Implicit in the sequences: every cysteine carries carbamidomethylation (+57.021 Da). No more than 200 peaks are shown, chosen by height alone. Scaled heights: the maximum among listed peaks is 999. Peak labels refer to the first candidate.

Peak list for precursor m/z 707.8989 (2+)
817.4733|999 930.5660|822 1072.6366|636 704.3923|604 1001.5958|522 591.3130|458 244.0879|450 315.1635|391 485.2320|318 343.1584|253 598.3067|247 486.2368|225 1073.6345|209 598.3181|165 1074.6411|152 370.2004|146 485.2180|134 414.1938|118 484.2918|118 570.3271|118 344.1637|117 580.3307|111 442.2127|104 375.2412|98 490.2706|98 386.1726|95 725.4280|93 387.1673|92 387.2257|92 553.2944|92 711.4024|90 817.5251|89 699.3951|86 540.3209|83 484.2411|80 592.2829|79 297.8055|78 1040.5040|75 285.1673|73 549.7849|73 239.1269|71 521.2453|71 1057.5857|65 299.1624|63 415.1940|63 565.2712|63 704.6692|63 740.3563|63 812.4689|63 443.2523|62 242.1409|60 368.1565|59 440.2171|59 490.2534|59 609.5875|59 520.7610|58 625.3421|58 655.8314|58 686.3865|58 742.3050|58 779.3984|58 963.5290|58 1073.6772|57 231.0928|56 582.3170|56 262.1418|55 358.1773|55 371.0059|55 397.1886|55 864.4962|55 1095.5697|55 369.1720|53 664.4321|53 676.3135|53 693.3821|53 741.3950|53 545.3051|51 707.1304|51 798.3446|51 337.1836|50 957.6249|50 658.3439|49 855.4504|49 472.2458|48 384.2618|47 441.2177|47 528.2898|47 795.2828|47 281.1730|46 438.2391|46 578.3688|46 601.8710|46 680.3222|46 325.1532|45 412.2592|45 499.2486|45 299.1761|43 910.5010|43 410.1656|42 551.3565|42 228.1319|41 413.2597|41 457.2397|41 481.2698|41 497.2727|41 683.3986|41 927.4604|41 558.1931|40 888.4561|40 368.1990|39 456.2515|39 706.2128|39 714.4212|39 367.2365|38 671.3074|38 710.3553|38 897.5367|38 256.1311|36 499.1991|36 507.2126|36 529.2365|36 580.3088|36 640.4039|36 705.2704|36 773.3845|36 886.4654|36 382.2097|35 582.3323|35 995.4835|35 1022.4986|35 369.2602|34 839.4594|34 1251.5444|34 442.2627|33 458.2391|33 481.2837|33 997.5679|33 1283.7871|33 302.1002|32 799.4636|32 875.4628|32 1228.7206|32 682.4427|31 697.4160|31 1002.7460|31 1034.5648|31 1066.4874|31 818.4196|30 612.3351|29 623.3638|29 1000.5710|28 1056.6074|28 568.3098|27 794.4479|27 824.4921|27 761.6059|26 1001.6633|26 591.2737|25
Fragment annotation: 228.13 [int(AGV)], 244.09 [b3], 315.16 [a4], 325.15 [b4-H2O], 343.16 [b4], 344.16 [b4 isotope], 375.24 [y3], 414.19 [b5], 415.19 [b5 isotope], 443.25 [int(IITD)], 457.24 [a6], 472.25 [y4-H2O], 485.23 [b6], 490.25 [y4], 570.33 [a7], 580.31 [b7-H2O], 591.31 [y5], 598.32 [b7], 686.39 [y6-H2O], 693.38 [b8-H2O], 699.40 [precursor-NH3 2+], 704.39 [y6], 711.40 [b8], 799.46 [y7-H2O], 817.47 [y7], 824.49 [b9], 930.57 [y8], 1001.60 [y9], 1072.64 [y10], 1073.63 [y10 isotope], 1074.64 [y10 2nd isotope], 1228.72 [y12]
Interpretation: DAGVAALIITDISR (almost certain)
PTMs: none | Molecular formula: C61H107N17O21 | Monoisotopic mass: 1413.7827 Da | Bond coverage: 10 of 13 | From protein: 1-(5-phosphoribosyl)-5-[(5-phosphoribosylamino)methylideneamino] imidazole-4-carboxamide isomerase (hisA, Q9A230) | Location: 157-170 | Precursor neutral mass: 1413.783 Da | Peptide ends: one end was not made by the enzyme | Residues the ladder does not order: D1-A2, I12-R14

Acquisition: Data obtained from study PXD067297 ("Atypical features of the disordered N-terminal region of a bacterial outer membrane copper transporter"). The analysed material came from Caulobacter vibrioides NA1000. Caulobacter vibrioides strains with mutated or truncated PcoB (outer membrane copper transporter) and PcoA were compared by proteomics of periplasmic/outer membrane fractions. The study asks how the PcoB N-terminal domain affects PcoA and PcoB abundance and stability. Sample conditions: strain: NA1000; medium: PYE. Digestion: trypsin. These spectra were measured on timsTOF Pro.